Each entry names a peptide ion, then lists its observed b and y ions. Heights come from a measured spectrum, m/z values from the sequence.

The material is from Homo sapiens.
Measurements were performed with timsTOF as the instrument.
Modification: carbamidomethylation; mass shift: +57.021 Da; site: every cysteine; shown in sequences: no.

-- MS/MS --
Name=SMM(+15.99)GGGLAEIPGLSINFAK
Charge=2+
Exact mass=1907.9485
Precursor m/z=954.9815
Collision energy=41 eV
       m/z     I(rel) Annotation
   218.150        299         y2
   365.218        312         y3
   366.115        222         b3
   479.261        100         y4
   480.158        123         b5
   537.180        236         b6
   592.345        342         y5
   650.264        587         b7
   679.377        229         y6
   721.301        299         b8
   792.461        521         y7
   849.483        196         y8
   850.343        159         b9
   946.536        309         y9
   963.427        999        b10
  1059.620        173        y10
  1060.480        206        b11
  1188.662        129        y11
  1230.586        222        b13
  1259.699        246        y12
  1372.783        110        y13
  1430.702        189        b15

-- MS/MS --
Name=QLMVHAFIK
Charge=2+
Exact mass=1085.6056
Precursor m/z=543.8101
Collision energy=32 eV
       m/z     I(rel) Annotation
   242.150        210         b2
   260.197        183         y2
   373.190        114         b3
   407.265        280         y3
   472.259        187         b4
   478.302        609         y4
   609.318        243         b5
   615.361        183         y5
   680.355         98         b6
   714.430        999         y6
   827.423        108         b7
   845.470        218         y7
   940.507         98         b8
   958.554        170         y8

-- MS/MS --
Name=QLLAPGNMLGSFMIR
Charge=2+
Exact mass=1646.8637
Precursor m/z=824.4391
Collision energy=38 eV
       m/z     I(rel) Annotation
   242.150        274         b2
   288.203         62         y2
   355.234        614         b3
   419.243         94         y3
   426.271        567         b4
   523.324         31         b5
   566.312         60         y4
   580.345         33         b6
   653.344         44         y5
   694.388         53         b7
   710.365        413         y6
   823.449        140         y7
   825.429         25         b8
   938.513         26         b9
   954.490         54         y8
   995.534         16        b10
  1068.533         45         y9
  1082.566         40        b11
  1125.554         31        y10
  1222.607        999        y11
  1229.635         16        b12
  1293.644        162        y12
  1360.675         24        b13
  1406.728        119        y13
  1473.759         27        b14
  1519.812         19        y14

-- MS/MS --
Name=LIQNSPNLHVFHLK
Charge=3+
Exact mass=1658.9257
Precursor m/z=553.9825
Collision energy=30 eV
       m/z     I(rel) Annotation
   227.175        277         b2
   397.256        152         y3
   447.271        303     y7(2+)
   469.277        211         b4
   504.293        241     y8(2+)
   544.324        373         y4
   552.819        402     y9(2+)
   556.309        257         b5
   596.335        303    y10(2+)
   643.393        158         y5
   653.357        323    y11(2+)
   653.362        999         b6
   700.875        277    b12(2+)
   717.386        643    y12(2+)
   780.452        419         y6
   880.489        218         b8
   893.536        129         y7
  1007.578        171         y8
  1104.631        165         y9
  1191.663        234        y10
  1305.706        122        y11

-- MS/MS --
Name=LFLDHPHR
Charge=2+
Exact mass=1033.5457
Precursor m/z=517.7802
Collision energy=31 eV
       m/z     I(rel) Annotation
   261.160        498         b2
   312.178        275         y2
   409.231        999         y3
   489.271        181         b4
   546.290        847         y4
   626.330        220         b5
   661.316        860         y5
   723.382        126         b6
   774.401        991         y6
   860.441        194         b7
   921.469        268         y7

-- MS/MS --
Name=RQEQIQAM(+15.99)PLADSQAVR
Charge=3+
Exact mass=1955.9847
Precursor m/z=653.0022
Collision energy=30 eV
       m/z     I(rel) Annotation
   392.209        776     b6(2+)
   414.210        527         b3
   427.728        999     b7(2+)
   478.762        596     y9(2+)
   501.245        780     b8(2+)
   542.268        493         b4
   549.772        386     b9(2+)
   552.279        510    y10(2+)
   560.315        347         y5
   606.314        763    b10(2+)
   655.352        459         b5
   675.342        570         y6
   699.346        304    b12(2+)
   746.379        360         y7
   783.411        334         b6
   854.448        279         b7
   859.463        270         y8
   956.516        497         y9
  1001.483        360         b8
  1098.536        232         b9
  1174.589        352        y11

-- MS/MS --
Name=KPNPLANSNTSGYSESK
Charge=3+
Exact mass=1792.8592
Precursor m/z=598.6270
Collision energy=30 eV
       m/z     I(rel) Annotation
   226.155        290         b2
   335.656        608     y6(2+)
   340.198        218         b3
   363.187        340         y3
   368.211        899     b7(2+)
   411.727        156     b8(2+)
   429.696        653     y8(2+)
   437.251        290         b4
   450.219        854         y4
   468.749        586     b9(2+)
   486.717        865     y9(2+)
   519.272        787    b10(2+)
   550.335        385         b5
   613.283        619         y5
   621.372        820         b6
   622.773        491    y12(2+)
   670.304        999         y6
   727.842        614    y14(2+)
   735.415        781         b7
   757.336        887         y7
   822.447        324         b8
   824.384        324    b16(2+)
   858.384        352         y8
   936.490        469         b9
   972.427        246         y9
  1037.537        469        b10
  1059.459        301        y10

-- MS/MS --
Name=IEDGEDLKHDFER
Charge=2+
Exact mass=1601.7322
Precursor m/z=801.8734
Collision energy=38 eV
       m/z     I(rel) Annotation
   358.161        999         b3
   451.230        596         y3
   659.252        444         b6
   703.316        858         y5
   772.336        383         b7
   831.411        504         y6
   944.495        333         y7
  1428.628        545        b12

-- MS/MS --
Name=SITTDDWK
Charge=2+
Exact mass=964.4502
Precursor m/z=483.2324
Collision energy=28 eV
       m/z     I(rel) Annotation
   201.123         20         b2
   302.171         25         b3
   333.192         24         y2
   403.219         18         b4
   448.219         57         y3
   518.246         24         b5
   563.246        162         y4
   664.294        187         y5
   765.341        999         y6
   878.425         13         y7

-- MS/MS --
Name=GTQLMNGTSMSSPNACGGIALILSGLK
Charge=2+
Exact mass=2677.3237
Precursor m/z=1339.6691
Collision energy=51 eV
       m/z     I(rel) Annotation
   517.334        599         y5
   531.260        749         b5
   630.419        799         y6
   645.302        999         b6
   702.324        709         b7
   743.503        559         y7
   803.372        539         b8
   814.540        619         y8
   890.404        500         b9
  1021.444        649        b10
  1195.508        280        b12
  1201.697        310        y12
  1570.862        689        y16

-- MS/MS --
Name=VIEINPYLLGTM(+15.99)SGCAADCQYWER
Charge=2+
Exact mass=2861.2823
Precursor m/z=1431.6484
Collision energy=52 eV
       m/z     I(rel) Annotation
   304.162        676         y2
   455.286        490         b4
   490.241        970         y3
   569.329        735         b5
   666.382        470         b6
   781.363        823         y5
   829.445        431         b7
   942.529        539         b8
  1055.614        529         b9
  1056.420        382         y7
  1112.635        382        b10
  1127.458        999         y8
  1198.495        353         y9
  1213.683        431        b11
  1358.525        333        y10
  1360.718        382        b12
  1415.547        441        y11